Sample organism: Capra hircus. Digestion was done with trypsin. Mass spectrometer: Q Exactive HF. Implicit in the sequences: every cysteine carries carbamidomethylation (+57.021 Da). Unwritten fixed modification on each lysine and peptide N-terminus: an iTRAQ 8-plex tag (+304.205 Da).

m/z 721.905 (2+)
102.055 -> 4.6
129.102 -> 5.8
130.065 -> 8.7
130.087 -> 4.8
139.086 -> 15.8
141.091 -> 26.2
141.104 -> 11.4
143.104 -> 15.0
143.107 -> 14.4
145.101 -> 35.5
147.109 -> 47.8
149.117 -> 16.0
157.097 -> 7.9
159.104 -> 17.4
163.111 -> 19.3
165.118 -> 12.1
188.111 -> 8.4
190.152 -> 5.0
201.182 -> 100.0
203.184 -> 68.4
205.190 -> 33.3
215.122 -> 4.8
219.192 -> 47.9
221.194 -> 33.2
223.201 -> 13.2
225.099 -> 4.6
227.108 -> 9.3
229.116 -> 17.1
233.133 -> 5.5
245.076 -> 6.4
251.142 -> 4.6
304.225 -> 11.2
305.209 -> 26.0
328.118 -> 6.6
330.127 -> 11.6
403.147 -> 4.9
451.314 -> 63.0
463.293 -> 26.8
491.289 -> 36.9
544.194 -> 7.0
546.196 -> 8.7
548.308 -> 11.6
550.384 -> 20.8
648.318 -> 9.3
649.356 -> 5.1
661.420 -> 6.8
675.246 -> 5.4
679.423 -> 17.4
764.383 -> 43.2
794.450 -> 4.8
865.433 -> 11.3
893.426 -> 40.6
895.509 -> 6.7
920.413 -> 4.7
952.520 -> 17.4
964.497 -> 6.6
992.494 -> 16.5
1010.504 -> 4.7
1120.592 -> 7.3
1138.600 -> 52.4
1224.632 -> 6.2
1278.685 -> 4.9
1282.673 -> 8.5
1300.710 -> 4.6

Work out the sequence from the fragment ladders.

The precursor has m/z 721.905 and charge 2+, which gives a neutral mass of 1441.795 Da.

Here is the y series, read from the C-terminus and starting from water plus a proton (19.018):
y1 451.314: +432.296 = K(+304.21)
y2 550.384: +99.070 = V
y3 679.423: +129.039 = E
y4 794.450: +115.027 = D
y6 952.520: +158.070 = possibly A + S, or G + T
Delta (MH+ - last y): 490.28 = W with the terminal +304.21

b series read N-terminus first; origin at a proton (1.007):
b1 491.289: +490.282 = W with the terminal +304.21
b2 548.308: +57.019 = G
b3 649.356: +101.048 = T
b4 764.383: +115.027 = D
b5 893.426: +129.043 = E
b6 992.494: +99.068 = V
(MH+ - H2O) less the final b ion: 432.30 = K(+304.21)

The peptide matched here is WGTDEVK; its mass is calculated as 1441.803 Da.

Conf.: very high
Identified fragments: 451.314 y1+; 550.384 y2+; 679.423 y3+; 794.450 y4+; 952.520 y6+; 491.289 b1+; 548.308 b2+; 649.356 b3+; 764.383 b4+; 893.426 b5+; 992.494 b6+; 661.420 y3-H2O+; 463.293 a1+; 865.433 a5+; 964.497 a6+; 102.055 immonium E; 305.209 intact tag